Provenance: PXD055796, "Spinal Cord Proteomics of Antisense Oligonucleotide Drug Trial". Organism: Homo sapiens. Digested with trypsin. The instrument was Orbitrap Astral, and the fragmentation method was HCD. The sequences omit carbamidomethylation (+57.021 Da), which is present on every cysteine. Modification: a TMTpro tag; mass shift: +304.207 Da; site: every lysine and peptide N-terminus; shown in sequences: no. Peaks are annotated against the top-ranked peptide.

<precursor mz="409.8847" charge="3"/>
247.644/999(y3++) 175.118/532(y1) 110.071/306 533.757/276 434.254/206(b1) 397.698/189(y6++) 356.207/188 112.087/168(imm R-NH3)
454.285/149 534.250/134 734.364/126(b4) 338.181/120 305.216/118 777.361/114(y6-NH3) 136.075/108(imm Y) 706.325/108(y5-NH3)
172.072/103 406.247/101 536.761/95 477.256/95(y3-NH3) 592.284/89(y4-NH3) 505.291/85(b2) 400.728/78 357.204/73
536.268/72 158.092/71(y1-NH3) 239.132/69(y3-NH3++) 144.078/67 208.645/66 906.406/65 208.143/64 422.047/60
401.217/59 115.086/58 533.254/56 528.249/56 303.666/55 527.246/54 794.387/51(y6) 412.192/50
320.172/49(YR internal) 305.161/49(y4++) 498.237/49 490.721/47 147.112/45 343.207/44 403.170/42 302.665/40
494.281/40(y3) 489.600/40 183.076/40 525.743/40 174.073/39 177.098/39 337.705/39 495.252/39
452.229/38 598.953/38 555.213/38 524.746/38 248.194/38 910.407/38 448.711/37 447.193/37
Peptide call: EANDYRR - fairly confident, 95%
Modifications: only the fixed ones
Formula: C45[13C]7H83N15[15N]2O17
Mass error: -0.5 ppm
Intensity explained: 48%
Bonds covered: 5 of 6
Precursor neutral mass: 1226.632 Da